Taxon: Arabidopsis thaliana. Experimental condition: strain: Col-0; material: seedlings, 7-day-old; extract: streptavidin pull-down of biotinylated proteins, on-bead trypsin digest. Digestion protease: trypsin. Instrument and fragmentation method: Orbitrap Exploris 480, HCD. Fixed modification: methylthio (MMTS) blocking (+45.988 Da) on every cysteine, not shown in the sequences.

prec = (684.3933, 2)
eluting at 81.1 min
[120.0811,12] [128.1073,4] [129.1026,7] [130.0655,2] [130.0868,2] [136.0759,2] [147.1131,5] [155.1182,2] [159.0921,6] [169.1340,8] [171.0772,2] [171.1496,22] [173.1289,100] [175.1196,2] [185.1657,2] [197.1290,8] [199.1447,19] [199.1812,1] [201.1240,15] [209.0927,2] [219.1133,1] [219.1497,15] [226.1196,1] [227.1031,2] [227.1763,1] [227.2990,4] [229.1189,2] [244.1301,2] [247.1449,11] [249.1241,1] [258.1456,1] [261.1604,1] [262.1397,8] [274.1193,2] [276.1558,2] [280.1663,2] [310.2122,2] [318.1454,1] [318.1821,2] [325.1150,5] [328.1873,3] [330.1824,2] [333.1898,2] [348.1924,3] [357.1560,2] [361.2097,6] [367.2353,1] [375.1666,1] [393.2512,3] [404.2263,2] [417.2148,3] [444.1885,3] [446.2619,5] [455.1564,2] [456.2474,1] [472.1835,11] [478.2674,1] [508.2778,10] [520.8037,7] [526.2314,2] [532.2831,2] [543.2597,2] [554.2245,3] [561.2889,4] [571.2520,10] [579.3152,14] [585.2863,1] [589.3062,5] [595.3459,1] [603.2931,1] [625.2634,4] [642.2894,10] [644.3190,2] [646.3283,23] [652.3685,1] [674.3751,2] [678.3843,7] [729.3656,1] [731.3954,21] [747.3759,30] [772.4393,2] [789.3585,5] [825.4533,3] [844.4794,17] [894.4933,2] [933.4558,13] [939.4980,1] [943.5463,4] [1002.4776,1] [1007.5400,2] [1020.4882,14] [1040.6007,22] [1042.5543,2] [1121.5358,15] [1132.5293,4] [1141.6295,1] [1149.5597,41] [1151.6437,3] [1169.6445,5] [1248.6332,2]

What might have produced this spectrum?
VVEPVIGLDGIEK
Estimated confidence: confident, 99%

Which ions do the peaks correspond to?
129.1026 -> y1-H2O, 130.0868 -> y1-NH3, 147.1131 -> y1, 171.1496 -> a2, 199.1447 -> b2, 258.1456 -> y2-H2O, 276.1558 -> y2, 310.2122 -> PVI internal, 328.1873 -> b3, 367.2353 -> PVIG internal, 446.2619 -> y4, 520.8037 -> y10^2, 561.2889 -> y5, 595.3459 -> PVIGLD internal, 674.3751 -> y6, 731.3954 -> y7, 844.4794 -> y8, 943.5463 -> y9, 1040.6007 -> y10, 1151.6437 -> y11-H2O, 1169.6445 -> y11

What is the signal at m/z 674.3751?
The identity of the m/z 674.3751 peak is y6: the last 6 residues (LDGIEK), charge 1+.

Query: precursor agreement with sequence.
Calculated m/z: 684.3927; error: +0.9 ppm.

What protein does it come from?
Dihydrolipoyllysine-residue acetyltransferase component 1 of pyruvate dehydrogenase complex, mitochondrial (LTA3, Q0WQF7), residues 583 to 595; it is shared, with other genes numbering 3.